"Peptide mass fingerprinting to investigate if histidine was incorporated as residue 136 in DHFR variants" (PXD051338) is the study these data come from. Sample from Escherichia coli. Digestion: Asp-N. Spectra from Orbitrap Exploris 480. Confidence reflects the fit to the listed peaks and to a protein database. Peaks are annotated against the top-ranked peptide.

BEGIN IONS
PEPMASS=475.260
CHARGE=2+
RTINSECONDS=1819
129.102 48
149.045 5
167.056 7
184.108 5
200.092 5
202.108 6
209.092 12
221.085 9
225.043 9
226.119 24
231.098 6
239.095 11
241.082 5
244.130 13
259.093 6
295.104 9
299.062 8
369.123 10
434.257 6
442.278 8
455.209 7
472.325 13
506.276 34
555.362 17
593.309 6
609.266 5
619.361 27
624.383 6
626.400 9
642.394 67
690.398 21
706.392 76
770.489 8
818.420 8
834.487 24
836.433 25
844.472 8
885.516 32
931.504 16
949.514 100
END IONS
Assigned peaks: 226.119 [b2-H2O]; 244.130 [b2]; 472.325 [y4]; 555.362 [y5-CH4SO]; 619.361 [y5]; 642.394 [y6-CH4SO]; 706.392 [y6]; 770.489 [y7-CH4SO]; 818.420 [b7]; 834.487 [y7]; 949.514 [p]
Proposed sequence: DKSM(ox)ALRL (99%)
Calculated mass: 948.5063 Da | Source protein: Small ribosomal subunit protein uS7 (rpsG, P66607) | Organism: Escherichia coli | Neutral mass: 948.505 Da | Cleavage: one end was not made by the enzyme